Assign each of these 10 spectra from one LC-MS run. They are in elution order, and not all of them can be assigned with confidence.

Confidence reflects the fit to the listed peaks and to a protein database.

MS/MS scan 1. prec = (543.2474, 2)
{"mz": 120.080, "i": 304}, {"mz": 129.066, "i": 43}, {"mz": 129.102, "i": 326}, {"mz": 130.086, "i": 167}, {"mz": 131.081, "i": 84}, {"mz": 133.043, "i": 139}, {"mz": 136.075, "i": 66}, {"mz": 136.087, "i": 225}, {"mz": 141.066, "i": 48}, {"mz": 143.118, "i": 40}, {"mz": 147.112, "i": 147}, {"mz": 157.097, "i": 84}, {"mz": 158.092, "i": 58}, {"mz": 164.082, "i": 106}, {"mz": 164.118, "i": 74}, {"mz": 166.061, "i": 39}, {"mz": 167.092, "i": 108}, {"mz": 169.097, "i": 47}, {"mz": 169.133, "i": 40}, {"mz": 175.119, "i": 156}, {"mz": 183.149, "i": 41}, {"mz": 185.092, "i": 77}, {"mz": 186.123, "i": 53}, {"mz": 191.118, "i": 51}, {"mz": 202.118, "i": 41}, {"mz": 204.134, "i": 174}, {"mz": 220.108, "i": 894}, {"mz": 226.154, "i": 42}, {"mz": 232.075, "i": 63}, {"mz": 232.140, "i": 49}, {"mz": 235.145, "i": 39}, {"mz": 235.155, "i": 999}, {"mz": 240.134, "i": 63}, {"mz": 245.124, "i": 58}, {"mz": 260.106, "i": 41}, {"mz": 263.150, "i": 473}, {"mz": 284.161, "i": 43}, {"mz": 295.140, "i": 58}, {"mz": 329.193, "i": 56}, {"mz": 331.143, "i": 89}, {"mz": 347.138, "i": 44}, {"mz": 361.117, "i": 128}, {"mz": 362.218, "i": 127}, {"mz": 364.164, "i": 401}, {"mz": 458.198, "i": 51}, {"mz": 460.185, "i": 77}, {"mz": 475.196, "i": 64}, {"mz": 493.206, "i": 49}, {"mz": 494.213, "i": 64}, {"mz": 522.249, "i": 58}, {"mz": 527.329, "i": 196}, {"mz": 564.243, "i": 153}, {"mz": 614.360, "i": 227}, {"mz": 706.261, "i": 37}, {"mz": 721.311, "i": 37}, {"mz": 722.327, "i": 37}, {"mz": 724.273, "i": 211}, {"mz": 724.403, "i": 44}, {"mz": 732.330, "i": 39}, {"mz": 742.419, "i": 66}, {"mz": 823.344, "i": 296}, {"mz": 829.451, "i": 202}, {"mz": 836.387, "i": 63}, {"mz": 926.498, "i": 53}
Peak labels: {"147.11": "y1 +K", "204.13": "y2 +G", "364.16": "y3 +C[+57.0215]", "493.21": "y4 +E", "564.24": "y5 +A", "724.27": "y6 +C[+57.0215]", "823.34": "y7 +V", "263.15": "b2 +[+26.0157]-VH", "362.22": "b3 +V", "522.25": "b4 +C[+57.0215]", "722.33": "b6 +AE", "129.10": "y1-H2O", "130.09": "y1-NH3", "186.12": "y2-H2O", "347.14": "y3-NH3", "475.20": "y4-H2O", "706.26": "y6-H2O", "235.16": "a2", "232.08": "int. C[+57.0215]A", "260.11": "int. VC[+57.0215]", "331.14": "int. VC[+57.0215]A", "361.12": "int. C[+57.0215]AE", "460.19": "int. VC[+57.0215]AE", "133.04": "imm C(cam)"}
Hits:
1. [+26.0157]-VHVC[+57.0215]AEC[+57.0215]GK 90%
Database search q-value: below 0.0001

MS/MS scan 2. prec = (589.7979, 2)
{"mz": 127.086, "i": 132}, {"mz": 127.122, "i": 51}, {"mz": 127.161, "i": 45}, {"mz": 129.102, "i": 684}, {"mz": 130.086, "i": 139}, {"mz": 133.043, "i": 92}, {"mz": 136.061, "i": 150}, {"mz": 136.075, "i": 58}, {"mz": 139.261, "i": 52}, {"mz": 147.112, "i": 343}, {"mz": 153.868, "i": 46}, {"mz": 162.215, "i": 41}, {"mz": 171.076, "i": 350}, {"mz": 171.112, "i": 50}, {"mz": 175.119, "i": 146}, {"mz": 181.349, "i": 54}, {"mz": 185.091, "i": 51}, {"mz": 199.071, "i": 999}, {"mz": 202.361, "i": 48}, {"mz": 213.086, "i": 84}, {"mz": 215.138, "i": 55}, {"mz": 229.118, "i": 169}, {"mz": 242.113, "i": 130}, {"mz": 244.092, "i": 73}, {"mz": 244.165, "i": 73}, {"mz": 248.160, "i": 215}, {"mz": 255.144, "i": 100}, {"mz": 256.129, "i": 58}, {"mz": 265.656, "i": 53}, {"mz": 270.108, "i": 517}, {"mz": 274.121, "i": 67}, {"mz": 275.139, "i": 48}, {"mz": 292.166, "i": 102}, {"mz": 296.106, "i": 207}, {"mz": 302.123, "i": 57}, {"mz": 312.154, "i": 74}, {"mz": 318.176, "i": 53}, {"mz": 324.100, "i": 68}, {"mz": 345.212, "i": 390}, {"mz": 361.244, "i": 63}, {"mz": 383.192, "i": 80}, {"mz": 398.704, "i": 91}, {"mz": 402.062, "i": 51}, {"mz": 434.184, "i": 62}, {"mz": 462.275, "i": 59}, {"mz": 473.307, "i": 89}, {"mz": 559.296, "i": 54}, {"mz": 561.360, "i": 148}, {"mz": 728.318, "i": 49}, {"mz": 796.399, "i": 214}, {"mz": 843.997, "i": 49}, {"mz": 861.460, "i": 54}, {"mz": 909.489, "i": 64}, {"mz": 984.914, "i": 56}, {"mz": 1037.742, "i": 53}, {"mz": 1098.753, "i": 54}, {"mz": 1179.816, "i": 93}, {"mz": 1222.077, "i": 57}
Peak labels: {"147.11": "y1 +K", "248.16": "y2 +T", "345.21": "y3 +P", "473.31": "y4 +K", "796.40": "y6 +C[+57.0215]Y", "398.70": "y6(2+)", "909.49": "y7 +I", "199.07": "b2 +[+26.0157]-DG", "270.11": "b3 +A", "383.19": "b4 +I", "129.10": "y1-H2O", "130.09": "y1-NH3", "171.08": "a2", "242.11": "a3", "274.12": "int. IC[+57.0215]", "292.17": "int. YK", "296.11": "int. C[+57.0215]Y-CO", "324.10": "int. C[+57.0215]Y", "133.04": "imm C(cam)", "136.08": "imm Y"}
Hits:
1. [+26.0157]-DGAIC[+57.0215]YKPTK 85%
2. anything else 15%
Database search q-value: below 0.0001

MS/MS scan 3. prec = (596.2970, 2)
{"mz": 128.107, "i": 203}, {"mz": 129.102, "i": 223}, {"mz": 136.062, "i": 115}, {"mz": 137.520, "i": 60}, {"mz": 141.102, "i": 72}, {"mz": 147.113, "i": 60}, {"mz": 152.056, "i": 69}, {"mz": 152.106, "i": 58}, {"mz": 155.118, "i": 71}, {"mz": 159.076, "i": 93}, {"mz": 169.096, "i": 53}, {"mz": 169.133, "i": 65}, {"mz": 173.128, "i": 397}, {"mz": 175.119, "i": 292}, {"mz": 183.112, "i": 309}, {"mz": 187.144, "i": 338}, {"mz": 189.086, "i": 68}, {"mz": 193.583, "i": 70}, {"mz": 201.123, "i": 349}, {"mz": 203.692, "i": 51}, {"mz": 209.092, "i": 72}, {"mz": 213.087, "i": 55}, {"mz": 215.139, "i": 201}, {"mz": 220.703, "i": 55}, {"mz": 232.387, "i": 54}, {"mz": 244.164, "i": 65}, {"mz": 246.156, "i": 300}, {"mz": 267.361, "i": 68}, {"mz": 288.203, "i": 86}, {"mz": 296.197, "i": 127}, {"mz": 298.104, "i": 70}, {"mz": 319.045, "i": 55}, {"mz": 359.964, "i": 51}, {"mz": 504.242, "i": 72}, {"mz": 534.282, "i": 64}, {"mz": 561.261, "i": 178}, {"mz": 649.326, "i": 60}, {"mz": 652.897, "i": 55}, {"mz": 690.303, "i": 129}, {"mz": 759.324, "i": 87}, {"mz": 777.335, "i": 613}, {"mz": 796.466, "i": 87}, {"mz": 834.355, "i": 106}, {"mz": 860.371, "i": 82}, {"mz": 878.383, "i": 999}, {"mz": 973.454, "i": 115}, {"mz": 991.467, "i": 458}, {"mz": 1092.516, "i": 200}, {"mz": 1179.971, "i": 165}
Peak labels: {"175.12": "y1 +R", "246.16": "y2 +A", "561.26": "y4 +E[+57.0215]E", "690.30": "y5 +E", "777.34": "y6 +S", "878.38": "y7 +T", "991.47": "y8 +L", "1092.52": "y9 +T", "201.12": "b2 +VT", "759.32": "y6-H2O", "860.37": "y7-H2O", "973.45": "y8-H2O", "183.11": "b2-H2O", "296.20": "b3-H2O", "173.13": "a2", "187.14": "int. TL-CO", "189.09": "int. TS", "215.14": "int. TL"}
Hits:
1. VTLTSEE[+57.0215]EAR 30%
2. VTLTSEEE[+57.0215]AR 30%
3. VTLTSE[+57.0215]EEAR 10%
4. anything else 30%
The fragments leave the site open.

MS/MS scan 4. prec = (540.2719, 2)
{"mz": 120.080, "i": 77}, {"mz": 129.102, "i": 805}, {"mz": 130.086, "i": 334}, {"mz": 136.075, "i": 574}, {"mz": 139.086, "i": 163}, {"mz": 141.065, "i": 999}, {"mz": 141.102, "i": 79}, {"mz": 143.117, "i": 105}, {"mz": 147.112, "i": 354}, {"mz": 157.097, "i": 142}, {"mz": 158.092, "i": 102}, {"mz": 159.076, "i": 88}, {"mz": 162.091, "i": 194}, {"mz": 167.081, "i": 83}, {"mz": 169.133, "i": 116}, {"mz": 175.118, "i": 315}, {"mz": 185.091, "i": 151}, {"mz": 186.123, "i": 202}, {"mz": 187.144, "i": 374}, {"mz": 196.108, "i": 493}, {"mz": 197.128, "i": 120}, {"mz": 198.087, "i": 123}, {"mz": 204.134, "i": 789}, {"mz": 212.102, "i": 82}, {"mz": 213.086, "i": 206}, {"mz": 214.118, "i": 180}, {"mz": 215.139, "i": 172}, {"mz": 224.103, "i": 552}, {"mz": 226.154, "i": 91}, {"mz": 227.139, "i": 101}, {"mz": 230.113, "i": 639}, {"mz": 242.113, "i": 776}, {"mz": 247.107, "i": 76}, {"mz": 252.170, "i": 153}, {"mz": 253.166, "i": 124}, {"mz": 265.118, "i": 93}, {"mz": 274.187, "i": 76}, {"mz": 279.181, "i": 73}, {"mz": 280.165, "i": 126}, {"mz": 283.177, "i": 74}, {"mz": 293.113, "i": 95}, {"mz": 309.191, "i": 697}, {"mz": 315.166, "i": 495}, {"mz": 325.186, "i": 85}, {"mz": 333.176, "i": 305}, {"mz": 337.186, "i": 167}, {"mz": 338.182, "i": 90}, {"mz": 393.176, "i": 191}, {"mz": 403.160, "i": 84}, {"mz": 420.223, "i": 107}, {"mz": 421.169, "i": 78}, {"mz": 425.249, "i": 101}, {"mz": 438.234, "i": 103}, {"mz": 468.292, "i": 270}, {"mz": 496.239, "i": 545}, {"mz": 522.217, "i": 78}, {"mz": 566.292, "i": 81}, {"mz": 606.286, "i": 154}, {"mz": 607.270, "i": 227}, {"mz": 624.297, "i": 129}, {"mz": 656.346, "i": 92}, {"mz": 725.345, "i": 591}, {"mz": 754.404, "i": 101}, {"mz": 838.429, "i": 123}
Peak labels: {"147.11": "y1 +K", "204.13": "y2 +G", "333.18": "y3 +E", "496.24": "y4 +Y", "624.30": "y5 +Q", "725.35": "y6 +T", "838.43": "y7 +L", "141.07": "b2 +[+26.0157]-GG", "242.11": "b3 +T", "129.10": "y1-H2O", "130.09": "y1-NH3", "186.12": "y2-H2O", "315.17": "y3-H2O", "606.29": "y5-H2O", "607.27": "y5-NH3", "224.10": "b3-H2O", "337.19": "b4-H2O", "438.23": "b5-H2O", "566.29": "b6-H2O", "214.12": "a3", "159.08": "int. GT", "187.14": "int. TL-CO", "197.13": "int. TL-H2O", "212.10": "int. TQ-H2O", "215.14": "int. TL", "230.11": "int. TQ", "265.12": "int. YE-CO", "293.11": "int. YE", "393.18": "int. TQY", "403.16": "int. QYE-H2O", "421.17": "int. QYE", "522.22": "int. TQYE", "136.08": "imm Y"}
Hits:
1. [+26.0157]-GGTLTQYEGK 90%
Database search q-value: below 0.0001

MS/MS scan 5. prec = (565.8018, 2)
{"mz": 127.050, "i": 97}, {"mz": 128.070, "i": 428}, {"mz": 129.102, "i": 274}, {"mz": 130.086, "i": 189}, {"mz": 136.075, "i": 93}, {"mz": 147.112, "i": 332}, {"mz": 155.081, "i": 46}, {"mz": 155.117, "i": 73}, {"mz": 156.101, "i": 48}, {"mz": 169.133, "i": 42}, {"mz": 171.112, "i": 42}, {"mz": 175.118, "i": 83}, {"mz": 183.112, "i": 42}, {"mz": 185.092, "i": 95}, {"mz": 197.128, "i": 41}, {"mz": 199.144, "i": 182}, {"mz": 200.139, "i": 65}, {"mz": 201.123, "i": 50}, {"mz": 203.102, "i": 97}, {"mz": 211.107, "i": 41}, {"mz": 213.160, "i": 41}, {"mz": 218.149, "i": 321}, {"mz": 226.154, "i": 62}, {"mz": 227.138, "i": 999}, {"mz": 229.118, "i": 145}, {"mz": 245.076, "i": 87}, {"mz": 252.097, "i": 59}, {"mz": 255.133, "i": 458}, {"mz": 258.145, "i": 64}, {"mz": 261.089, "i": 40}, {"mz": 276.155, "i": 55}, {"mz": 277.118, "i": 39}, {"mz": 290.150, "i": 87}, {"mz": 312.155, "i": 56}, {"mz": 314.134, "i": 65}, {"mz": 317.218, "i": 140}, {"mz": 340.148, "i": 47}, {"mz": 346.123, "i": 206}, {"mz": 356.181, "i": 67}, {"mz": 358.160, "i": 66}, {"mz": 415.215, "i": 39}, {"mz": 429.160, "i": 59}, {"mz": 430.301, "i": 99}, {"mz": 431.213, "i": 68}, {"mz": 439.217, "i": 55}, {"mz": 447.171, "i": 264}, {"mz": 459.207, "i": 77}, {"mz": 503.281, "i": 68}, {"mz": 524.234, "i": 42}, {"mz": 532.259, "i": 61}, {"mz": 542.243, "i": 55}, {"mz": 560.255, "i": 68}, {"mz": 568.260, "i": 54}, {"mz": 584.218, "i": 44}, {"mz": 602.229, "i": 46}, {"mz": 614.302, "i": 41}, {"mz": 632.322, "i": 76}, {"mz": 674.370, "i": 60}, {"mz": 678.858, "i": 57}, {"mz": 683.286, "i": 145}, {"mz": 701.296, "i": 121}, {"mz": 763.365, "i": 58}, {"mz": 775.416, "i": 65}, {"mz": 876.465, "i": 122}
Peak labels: {"147.11": "y1 +K", "218.15": "y2 +A", "317.22": "y3 +V", "430.30": "y4 +L", "674.37": "y6 +ED", "775.42": "y7 +T", "876.47": "y8 +T", "255.13": "b2 +[+26.0157]-VE", "356.18": "b3 +T", "701.30": "b6 +TED", "129.10": "y1-H2O", "130.09": "y1-NH3", "200.14": "y2-H2O", "201.12": "y2-NH3", "439.22": "b4-H2O", "568.26": "b5-H2O", "683.29": "b6-H2O", "227.14": "a2", "171.11": "int. VA", "185.09": "int. TT-H2O", "203.10": "int. TT", "213.16": "int. LV", "229.12": "int. DL", "245.08": "int. ED", "340.15": "int. EDL-H2O", "346.12": "int. TED", "358.16": "int. EDL", "447.17": "int. TTED", "459.21": "int. TEDL"}
Hits:
1. [+26.0157]-VETTEDLVAK 85%
2. anything else 15%
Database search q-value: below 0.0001

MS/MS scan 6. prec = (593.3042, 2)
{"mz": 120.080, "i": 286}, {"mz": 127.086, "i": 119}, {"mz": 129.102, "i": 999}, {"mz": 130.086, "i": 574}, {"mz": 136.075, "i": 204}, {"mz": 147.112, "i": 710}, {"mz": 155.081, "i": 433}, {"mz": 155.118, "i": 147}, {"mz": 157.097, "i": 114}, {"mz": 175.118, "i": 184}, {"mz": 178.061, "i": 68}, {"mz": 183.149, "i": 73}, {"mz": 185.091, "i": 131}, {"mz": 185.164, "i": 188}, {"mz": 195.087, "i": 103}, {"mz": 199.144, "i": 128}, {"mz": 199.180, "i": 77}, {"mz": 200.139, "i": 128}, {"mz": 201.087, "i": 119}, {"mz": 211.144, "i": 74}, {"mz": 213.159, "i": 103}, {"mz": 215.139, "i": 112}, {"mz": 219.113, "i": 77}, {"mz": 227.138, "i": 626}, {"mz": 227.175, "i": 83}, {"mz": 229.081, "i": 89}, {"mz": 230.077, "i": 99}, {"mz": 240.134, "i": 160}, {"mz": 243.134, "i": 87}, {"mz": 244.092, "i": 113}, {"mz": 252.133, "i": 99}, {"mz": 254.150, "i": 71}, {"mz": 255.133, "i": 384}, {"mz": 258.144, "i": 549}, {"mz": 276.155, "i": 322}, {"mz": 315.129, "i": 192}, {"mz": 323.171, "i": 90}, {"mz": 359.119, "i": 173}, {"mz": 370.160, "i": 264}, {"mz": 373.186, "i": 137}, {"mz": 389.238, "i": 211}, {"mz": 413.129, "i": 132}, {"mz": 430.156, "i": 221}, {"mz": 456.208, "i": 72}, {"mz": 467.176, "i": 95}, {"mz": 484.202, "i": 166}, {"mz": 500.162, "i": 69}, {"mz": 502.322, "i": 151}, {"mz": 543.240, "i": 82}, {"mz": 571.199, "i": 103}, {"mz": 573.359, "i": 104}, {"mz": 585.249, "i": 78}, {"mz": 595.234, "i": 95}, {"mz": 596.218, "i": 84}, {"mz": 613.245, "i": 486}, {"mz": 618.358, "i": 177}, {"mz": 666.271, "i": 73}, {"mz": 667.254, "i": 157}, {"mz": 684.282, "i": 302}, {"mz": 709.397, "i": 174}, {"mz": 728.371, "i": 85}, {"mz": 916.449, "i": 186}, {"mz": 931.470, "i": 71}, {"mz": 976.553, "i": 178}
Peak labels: {"147.11": "y1 +K", "276.16": "y2 +E", "389.24": "y3 +I", "502.32": "y4 +L", "573.36": "y5 +A", "931.47": "y8 +DNE", "255.13": "b2 +[+26.0157]-LD", "370.16": "b3 +D", "484.20": "b4 +N", "613.25": "b5 +E", "684.28": "b6 +A", "129.10": "y1-H2O", "130.09": "y1-NH3", "258.14": "y2-H2O", "467.18": "b4-NH3", "595.23": "b5-H2O", "596.22": "b5-NH3", "666.27": "b6-H2O", "667.25": "b6-NH3", "227.14": "a2", "456.21": "a4", "585.25": "a5", "199.18": "int. LI-CO", "201.09": "int. EA", "215.14": "int. IE-CO", "227.18": "int. LI", "230.08": "int. DN", "243.13": "int. IE", "244.09": "int. NE", "315.13": "int. NEA", "359.12": "int. DNE", "430.16": "int. DNEA"}
Hits:
1. [+26.0157]-LDDNEALIEK 90%
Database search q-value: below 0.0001

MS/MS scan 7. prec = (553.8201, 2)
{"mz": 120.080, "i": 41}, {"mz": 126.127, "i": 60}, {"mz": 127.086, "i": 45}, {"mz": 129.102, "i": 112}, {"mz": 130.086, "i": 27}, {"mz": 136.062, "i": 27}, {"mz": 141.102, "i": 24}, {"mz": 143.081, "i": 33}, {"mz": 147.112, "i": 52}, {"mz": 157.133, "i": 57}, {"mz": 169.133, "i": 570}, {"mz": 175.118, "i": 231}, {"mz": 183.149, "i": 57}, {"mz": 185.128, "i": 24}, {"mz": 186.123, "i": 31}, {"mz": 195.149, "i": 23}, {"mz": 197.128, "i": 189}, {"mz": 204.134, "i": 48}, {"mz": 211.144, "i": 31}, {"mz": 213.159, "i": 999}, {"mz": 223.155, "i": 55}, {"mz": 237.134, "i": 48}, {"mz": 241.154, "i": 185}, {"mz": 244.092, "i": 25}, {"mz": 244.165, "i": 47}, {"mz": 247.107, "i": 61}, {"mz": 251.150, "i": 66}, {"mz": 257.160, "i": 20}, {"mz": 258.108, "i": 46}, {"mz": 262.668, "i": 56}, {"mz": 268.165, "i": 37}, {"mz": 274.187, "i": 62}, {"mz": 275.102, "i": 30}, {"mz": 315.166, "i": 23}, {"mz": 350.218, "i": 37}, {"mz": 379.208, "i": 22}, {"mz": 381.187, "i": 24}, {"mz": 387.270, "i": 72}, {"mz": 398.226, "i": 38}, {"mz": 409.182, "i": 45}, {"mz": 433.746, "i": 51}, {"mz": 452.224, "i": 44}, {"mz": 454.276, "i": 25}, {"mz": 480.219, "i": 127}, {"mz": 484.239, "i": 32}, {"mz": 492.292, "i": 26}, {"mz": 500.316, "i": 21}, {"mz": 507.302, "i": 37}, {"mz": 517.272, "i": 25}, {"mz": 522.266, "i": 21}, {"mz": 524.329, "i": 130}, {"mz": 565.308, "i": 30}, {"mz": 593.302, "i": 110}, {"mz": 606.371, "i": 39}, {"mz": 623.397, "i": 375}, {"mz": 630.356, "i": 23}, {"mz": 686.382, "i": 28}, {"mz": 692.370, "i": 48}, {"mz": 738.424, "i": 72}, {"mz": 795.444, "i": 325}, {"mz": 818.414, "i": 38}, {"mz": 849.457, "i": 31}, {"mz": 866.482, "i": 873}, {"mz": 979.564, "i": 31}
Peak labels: {"175.12": "y1 +R", "274.19": "y2 +V", "387.27": "y3 +I", "524.33": "y4 +H", "623.40": "y5 +V", "738.42": "y6 +D", "795.44": "y7 +G", "398.23": "y7(2+)", "866.48": "y8 +A", "433.75": "y8(2+)", "979.56": "y9 +L", "241.15": "b2 +[+26.0157]-TL", "484.24": "b5 +AGD", "257.16": "y2-NH3", "507.30": "y4-NH3", "606.37": "y5-NH3", "849.46": "y8-NH3", "213.16": "a2", "157.13": "int. LA-CO", "185.13": "int. LA", "223.16": "int. HI-CO", "237.13": "int. VH", "244.09": "int. AGD", "251.15": "int. HI", "350.22": "int. VHI", "409.18": "int. GDVH"}
Hits:
1. [+26.0157]-TLAGDVHIVR 85%
2. anything else 15%
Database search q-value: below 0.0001

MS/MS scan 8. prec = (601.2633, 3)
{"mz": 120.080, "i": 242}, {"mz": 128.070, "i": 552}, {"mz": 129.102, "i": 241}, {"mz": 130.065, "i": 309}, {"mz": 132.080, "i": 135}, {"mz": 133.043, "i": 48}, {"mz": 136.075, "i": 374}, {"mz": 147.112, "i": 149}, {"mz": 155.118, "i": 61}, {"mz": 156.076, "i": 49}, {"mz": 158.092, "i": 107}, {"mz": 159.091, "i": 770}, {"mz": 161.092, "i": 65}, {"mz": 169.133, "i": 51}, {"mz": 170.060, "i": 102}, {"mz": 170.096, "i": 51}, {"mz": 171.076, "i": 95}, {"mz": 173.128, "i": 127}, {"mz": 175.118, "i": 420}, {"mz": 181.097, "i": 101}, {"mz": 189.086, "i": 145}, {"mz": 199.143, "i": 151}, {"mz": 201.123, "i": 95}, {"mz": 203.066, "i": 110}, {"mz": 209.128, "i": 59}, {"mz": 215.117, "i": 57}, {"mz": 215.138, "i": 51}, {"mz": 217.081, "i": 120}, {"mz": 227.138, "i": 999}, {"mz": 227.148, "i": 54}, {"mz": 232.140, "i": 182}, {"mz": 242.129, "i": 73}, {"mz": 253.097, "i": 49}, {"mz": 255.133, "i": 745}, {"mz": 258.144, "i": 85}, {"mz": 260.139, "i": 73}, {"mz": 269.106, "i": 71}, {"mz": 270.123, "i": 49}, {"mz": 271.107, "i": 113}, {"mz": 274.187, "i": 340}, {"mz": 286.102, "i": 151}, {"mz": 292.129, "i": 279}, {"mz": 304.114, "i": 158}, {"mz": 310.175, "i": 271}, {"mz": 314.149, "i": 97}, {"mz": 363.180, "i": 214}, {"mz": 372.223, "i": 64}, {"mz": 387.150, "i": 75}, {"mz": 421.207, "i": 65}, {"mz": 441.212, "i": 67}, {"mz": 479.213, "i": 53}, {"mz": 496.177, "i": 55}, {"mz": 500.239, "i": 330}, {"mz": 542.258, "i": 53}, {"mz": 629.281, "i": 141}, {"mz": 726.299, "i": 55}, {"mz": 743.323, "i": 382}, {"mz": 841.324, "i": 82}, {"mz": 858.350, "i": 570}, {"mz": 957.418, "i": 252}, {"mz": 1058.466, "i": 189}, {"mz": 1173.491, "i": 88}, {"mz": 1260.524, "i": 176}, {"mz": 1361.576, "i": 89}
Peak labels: {"175.12": "y1 +R", "232.14": "y2 +G", "363.18": "y3 +M", "500.24": "y4 +H", "743.32": "y6 +NE", "858.35": "y7 +D", "957.42": "y8 +V", "479.21": "y8(2+)", "1058.47": "y9 +T", "1260.52": "y11 +SD", "1361.58": "y12 +T", "255.13": "b2 +[+26.0157]-VE", "441.21": "b3 +W", "542.26": "b4 +T", "158.09": "y1-NH3", "841.32": "y7-NH3", "227.14": "a2", "161.09": "int. TS-CO", "171.08": "int. TS-H2O", "173.13": "int. TV-CO", "189.09": "int. TS", "201.12": "int. TV", "203.07": "int. SD", "217.08": "int. DT", "269.11": "int. HM", "286.10": "int. TSD-H2O", "304.11": "int. TSD", "496.18": "int. DNEH", "159.09": "imm W"}
Hits:
1. [+26.0157]-VEWTSDTVDNEHMGR 90%
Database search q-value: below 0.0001

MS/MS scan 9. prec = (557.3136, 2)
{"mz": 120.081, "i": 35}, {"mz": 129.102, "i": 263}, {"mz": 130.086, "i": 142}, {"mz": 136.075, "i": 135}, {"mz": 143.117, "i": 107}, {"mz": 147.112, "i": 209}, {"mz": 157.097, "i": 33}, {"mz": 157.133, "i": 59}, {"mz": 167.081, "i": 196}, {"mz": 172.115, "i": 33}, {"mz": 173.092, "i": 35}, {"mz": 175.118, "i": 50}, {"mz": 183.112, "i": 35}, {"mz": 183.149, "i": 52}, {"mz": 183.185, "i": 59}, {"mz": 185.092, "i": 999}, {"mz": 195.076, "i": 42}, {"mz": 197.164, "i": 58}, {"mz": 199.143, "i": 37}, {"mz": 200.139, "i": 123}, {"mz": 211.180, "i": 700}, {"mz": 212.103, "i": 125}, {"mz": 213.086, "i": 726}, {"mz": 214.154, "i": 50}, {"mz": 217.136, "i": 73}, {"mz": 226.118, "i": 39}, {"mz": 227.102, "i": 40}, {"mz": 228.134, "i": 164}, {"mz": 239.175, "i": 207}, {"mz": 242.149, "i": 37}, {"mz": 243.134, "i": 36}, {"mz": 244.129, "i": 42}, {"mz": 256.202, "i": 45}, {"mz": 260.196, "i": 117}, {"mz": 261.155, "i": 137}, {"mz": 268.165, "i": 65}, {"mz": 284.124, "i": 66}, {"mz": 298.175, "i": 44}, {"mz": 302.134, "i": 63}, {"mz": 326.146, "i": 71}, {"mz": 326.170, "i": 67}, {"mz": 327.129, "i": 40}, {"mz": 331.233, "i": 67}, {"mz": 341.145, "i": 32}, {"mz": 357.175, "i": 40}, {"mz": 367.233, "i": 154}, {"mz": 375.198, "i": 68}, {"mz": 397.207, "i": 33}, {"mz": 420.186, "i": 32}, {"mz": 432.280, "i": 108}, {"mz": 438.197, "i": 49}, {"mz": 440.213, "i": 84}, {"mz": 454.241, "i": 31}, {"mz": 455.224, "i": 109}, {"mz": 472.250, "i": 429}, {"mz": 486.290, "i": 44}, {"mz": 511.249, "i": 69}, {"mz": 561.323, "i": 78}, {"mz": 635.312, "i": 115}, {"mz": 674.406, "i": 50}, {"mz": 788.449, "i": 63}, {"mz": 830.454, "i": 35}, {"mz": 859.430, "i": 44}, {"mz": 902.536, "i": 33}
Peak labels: {"147.11": "y1 +K", "260.20": "y2 +I", "331.23": "y3 +A", "432.28": "y4 +T", "561.32": "y5 +E", "674.41": "y6 +I", "788.45": "y7 +N", "213.09": "b2 +[+26.0157]-DA", "326.17": "b3 +L", "440.21": "b4 +N", "129.10": "y1-H2O", "130.09": "y1-NH3", "195.08": "b2-H2O", "185.09": "a2", "298.18": "a3", "284.12": "int. ETA-H2O", "302.13": "int. ETA", "357.18": "int. NIE"}
Hits:
1. [+26.0157]-DALNIETAIK 80%
2. anything else 20%

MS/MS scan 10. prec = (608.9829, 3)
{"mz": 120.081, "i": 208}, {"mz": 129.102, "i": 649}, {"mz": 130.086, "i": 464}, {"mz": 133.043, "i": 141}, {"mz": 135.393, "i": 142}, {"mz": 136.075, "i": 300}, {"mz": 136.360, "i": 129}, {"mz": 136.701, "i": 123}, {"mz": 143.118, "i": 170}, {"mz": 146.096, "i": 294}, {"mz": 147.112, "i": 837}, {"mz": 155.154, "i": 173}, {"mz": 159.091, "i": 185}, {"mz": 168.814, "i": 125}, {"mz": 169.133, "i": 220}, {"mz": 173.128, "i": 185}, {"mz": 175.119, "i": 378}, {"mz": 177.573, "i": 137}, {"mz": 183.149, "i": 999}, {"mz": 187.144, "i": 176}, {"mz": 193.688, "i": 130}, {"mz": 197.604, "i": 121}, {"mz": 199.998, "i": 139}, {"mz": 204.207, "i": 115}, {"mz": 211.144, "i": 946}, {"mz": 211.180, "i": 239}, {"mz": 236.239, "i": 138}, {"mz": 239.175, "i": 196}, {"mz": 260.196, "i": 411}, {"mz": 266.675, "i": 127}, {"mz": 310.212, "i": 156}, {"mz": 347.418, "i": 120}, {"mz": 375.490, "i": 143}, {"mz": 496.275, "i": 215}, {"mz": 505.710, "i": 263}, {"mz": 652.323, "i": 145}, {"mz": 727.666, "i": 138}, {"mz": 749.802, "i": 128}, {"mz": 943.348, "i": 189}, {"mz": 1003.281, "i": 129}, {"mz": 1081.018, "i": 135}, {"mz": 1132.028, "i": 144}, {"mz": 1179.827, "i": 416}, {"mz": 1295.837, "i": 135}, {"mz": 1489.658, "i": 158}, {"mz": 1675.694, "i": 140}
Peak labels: {"147.11": "y1 +K", "260.20": "y2 +L", "187.14": "y3(2+) +I", "211.14": "b2 +[+26.0157]-LA", "310.21": "b3 +V", "505.71": "b8(2+)", "129.10": "y1-H2O", "130.09": "y1-NH3", "183.15": "a2", "133.04": "imm C(cam)"}
Hits:
1. [+26.0157]-LAVC[+57.0215]QHC[+57.0215]DLELSILK 40%
2. anything else 60%

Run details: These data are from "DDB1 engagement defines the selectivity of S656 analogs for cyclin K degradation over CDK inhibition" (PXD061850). The sample was taken from Homo sapiens. Sample conditions: strain: OCI-AML5; material: cells. The protease used was trypsin. The instrument was Q Exactive HF, and the fragmentation method was HCD.